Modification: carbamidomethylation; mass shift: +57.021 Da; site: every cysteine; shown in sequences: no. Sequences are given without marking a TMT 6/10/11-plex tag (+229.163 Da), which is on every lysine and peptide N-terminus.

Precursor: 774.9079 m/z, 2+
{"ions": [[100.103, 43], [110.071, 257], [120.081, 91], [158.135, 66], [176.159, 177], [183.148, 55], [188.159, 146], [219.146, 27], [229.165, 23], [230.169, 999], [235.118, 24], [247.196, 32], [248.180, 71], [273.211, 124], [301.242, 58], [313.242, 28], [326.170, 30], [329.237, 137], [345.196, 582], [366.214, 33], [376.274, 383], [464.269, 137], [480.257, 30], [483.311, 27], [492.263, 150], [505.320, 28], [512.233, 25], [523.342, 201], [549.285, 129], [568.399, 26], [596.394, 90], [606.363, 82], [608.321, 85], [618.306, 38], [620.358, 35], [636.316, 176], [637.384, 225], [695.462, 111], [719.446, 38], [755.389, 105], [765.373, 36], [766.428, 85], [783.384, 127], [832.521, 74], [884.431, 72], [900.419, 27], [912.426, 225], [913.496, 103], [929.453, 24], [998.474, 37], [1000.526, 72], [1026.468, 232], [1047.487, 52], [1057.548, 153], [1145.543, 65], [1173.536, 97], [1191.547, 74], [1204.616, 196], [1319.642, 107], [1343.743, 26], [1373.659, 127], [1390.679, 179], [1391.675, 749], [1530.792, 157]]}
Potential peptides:
- DFGSFENFK (almost certain)
Modifications: only the fixed ones | Chemical formula: C67[13C]8H107N13[15N]2O20 | Mass error: -0.9 ppm | Source protein: Superoxide dismutase (NEMVEDRAFT_v1g236349, A7RHP7) | Residues: 123-131 | Protein's organism: Nematostella vectensis | Residues the ladder does not order: none
Peak identities: 120.081 = imm. F, 230.169 = tag ion, 345.196 = b1, 376.274 = y1, 464.269 = a2, 492.263 = b2, 523.342 = y2, 549.285 = b3, 608.321 = a4, 618.306 = b4-H2O, 620.358 = y3-NH3, 636.316 = b4, 637.384 = y3, 755.389 = a5, 765.373 = b5-H2O, 766.428 = y4, 783.384 = b5, 884.431 = a6, 912.426 = b6, 913.496 = y5, 998.474 = a7, 1000.526 = y6, 1026.468 = b7, 1057.548 = y7, 1145.543 = a8, 1173.536 = b8, 1204.616 = y8

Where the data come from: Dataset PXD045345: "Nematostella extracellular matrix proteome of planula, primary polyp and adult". Sample species: Nematostella vectensis. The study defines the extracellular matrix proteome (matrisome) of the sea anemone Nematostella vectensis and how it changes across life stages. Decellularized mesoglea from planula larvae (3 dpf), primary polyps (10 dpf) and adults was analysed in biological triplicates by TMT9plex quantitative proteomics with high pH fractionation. Sample conditions: material: decellularized mesoglea (extracellular matrix). The protein sample was treated with trypsin for digestion. What were the spectra measured on? Q Exactive.